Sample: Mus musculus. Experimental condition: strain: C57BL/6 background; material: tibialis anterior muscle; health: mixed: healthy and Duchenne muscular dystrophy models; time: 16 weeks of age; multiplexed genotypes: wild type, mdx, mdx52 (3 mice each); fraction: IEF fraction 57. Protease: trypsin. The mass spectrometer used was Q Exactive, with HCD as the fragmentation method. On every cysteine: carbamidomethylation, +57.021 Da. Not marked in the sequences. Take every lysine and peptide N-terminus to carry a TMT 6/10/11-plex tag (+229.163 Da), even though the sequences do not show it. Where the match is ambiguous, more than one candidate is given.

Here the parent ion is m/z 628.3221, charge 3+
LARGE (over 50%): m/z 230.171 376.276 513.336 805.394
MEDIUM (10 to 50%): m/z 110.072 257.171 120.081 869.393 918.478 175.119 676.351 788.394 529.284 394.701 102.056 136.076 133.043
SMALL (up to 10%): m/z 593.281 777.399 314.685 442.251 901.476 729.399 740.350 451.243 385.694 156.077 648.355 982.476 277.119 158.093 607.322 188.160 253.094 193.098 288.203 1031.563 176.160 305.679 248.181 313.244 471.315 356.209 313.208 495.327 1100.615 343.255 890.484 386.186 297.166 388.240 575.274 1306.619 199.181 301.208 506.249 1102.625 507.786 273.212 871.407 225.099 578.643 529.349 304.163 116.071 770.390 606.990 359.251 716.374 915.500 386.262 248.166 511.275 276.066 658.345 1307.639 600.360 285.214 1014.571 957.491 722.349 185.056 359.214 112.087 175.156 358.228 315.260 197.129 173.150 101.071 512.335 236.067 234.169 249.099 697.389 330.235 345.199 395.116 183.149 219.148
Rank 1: M[Oxidation]ESFELLCDHK
Posterior probability: 99%
Theoretical neutral mass: 1881.9371 Da; Error: +3.9 ppm; Explained intensity: 74%; Protein match: Regulator of microtubule dynamics protein 2 (Rmdn2, Q8BSE0); Position in protein: 197-207; Taxon: Mus musculus; Measured neutral mass: 1881.944 Da
Fragment matches: y1 (376.276); y2 (513.336); y2++ (257.171); y3++ (314.685); y4 (788.394); y4++ (394.701); y5 (901.476); y5++ (451.243); y6 (1014.571); y6++ (507.786); b2 (506.249); b3 (593.281); b4 (740.350); b5 (869.393); b6 (982.476); y1-NH3 (359.251); y2-H2O (495.327); y3-H2O++ (305.679); y4-H2O (770.390); y4-H2O++ (385.694); y4-NH3++ (386.186); b2-CH4SO (442.251); b3-CH4SO (529.284); b3-H2O (575.274); b4-CH4SO (676.351); b5-CH4SO (805.394); b6-CH4SO (918.478); b7-CH4SO (1031.563); b9-CH4SO (1306.619); precursor-CH4SO+++ (606.990); internal DH-CO (225.099); internal DH (253.094); internal CD (276.066); internal FE (277.119); E immonium (102.056); H immonium (110.072); F immonium (120.081); C(cam) immonium (133.043); intact tag (230.171); precursor-CH4SO+++ isotope (607.322)